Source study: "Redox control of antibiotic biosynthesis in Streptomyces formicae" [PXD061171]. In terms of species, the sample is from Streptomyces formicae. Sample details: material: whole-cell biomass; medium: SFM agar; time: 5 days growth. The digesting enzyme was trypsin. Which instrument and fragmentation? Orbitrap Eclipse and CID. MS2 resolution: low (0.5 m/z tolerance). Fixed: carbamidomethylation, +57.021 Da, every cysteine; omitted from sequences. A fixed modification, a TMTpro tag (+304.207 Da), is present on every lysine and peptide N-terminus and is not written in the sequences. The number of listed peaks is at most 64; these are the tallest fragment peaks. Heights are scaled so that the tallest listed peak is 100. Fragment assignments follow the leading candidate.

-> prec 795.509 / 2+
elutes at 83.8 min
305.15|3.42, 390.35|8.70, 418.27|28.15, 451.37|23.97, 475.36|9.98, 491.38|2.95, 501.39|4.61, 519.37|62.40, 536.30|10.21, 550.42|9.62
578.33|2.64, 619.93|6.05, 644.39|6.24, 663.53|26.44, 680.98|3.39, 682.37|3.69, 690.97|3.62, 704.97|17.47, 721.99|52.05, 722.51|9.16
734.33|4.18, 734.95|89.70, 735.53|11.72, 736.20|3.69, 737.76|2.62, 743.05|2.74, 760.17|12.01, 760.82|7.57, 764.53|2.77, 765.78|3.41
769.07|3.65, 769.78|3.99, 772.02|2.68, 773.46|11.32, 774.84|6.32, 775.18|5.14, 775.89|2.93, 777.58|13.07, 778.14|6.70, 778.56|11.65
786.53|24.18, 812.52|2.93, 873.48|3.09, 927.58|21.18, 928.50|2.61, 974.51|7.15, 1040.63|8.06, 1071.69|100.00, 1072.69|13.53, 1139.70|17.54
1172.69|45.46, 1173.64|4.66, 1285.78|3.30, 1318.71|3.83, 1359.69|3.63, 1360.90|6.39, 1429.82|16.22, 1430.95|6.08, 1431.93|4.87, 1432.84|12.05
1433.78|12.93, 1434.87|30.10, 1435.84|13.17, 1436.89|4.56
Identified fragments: y7 at 1071.69 | b2 at 519.37 | y8 at 1172.69 | b1 at 418.27 | y3 at 663.53 | p-H2O(2+) at 786.53 | y1 at 451.37 | b6 at 927.58 | b8 at 1139.70 | y7 isotope at 1072.69 | y4 at 778.56 | y7(2+) at 536.30 | y2 at 550.42 | a1 at 390.35 | b7 at 1040.63 | y6 at 974.51 | y8 isotope at 1173.64 | b2-H2O at 501.39 | a2 at 491.38 | b5 at 812.52 | b6 isotope at 928.50
Candidates:
1. LTPPVDLVK [99%]
Modifications: only the fixed ones
Formula: C62[13C]14H130N12[15N]4O19
Bonds covered: 7 of 8
From protein: Putative cytochrome P450 hydroxylase (KY5_3091c, A0A291Q8T4)
Residues: 142-150
Observed mass: 1589.003 Da
Order not fixed by the main ion series: P4-V5